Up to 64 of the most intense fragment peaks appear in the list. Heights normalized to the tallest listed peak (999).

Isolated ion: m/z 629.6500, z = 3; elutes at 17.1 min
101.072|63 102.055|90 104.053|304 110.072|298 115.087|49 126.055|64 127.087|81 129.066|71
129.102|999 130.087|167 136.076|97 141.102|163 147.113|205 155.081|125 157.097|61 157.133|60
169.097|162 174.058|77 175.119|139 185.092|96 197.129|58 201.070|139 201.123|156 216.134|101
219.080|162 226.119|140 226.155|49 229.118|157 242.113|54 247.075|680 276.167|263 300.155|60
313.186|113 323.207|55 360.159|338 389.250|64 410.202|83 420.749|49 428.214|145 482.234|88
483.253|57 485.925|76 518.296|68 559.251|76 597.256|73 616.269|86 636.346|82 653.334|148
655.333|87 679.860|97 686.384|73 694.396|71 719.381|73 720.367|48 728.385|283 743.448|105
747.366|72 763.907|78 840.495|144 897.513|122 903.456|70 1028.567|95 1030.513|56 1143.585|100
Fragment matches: y1 (147.113) | y3 (389.250) | y4 (518.296) | y6 (743.448) | y7 (840.495) | y7++ (420.749) | y8 (897.513) | y9 (1028.567) | y10 (1143.585) | y11++ (636.346) | y12++ (679.860) | y13++ (728.385) | y14++ (763.907) | b2 (247.075) | b3 (360.159) | y1-H2O (129.102) | y1-NH3 (130.087) | y13-H2O++ (719.381) | a2 (219.080) | internal DLA (300.155) | internal PSK (313.186) | internal PPK (323.207) | internal PSKD (428.214) | internal PSKDM (559.251) | immonium E (102.055) | immonium M (104.053)
Leading candidate: MDLAPSKDMGPPKENKK as its M+1 isotope (confidence 0.90)
Formula: C80H136N22O26S2; Bonds covered: 13 of 16; Species: Homo sapiens; Neutral mass: 1885.928 Da (M+1 peak); Order not shown by the fragments: M1-D2, P12-K13, N15-K16

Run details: The biological material was derived from Homo sapiens. Sample conditions: material: breast tumor biopsy tissue; clinical group: breast adenocarcinoma. Digest: trypsin. Dissociation method: HCD.